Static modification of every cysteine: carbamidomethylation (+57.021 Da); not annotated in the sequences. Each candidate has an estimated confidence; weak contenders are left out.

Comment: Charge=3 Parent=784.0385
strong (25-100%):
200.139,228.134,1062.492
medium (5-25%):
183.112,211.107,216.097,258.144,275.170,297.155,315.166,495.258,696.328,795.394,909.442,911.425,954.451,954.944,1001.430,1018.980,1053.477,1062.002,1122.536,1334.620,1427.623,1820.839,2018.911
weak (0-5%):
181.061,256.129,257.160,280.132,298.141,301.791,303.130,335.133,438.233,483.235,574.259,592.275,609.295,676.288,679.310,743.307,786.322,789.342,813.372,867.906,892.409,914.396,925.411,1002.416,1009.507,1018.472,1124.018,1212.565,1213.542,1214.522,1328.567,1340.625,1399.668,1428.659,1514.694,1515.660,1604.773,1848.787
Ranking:
#1 NLSQSSENRPDNVNVSNGYQK: 99%
Modified residues: none | Formula: C95H152N32O38 | Calculated monoisotopic mass: 2349.0945 Da | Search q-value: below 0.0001 | Protein's organism: Sordaria macrospora | Observed mass: 2349.094 Da | Residues the ladder does not order: N1-L2, S6-E7, N8-R9, P10-D11, N12-V13, Q20-K21
Annotation: 200.139 = a2+, 211.107 = b2-NH3+, 216.097 = int SQ, 228.134 = b2+, 257.160 = y2-H2O+, 258.144 = y2-NH3+, 275.170 = y2+, 297.155 = b3-H2O+, 298.141 = b3-NH3+, 303.130 = int SQS, 315.166 = b3+, 335.133 = int NGY, 438.233 = y3+, 495.258 = y4+, 592.275 = y5-NH3+, 609.295 = y5+, 679.310 = y6-NH3+, 696.328 = y6+, 795.394 = y7+, 892.409 = y8-NH3+, 909.442 = y8+, 954.451 = y17++, 1018.472 = y18++, 1053.477 = y19-NH3++, 1062.002 = y19++, 1122.536 = y10+, 1334.620 = y12+, 1604.773 = y14+, 1820.839 = y16+, 2018.911 = y18-NH3+

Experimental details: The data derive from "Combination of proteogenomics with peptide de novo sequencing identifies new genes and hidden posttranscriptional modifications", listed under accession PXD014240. Sampled organism(s): Sordaria macrospora. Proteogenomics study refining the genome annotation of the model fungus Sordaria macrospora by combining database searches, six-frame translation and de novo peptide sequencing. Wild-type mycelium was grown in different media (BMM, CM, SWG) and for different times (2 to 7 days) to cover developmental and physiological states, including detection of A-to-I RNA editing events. The sample: strain: R19027 (wild type); genotype: wild type; genome: PRJNA391581; material: mycelium; time: 7 days; medium: BMM liquid medium; method: trypsin digestion, pH 8. The protease here was trypsin.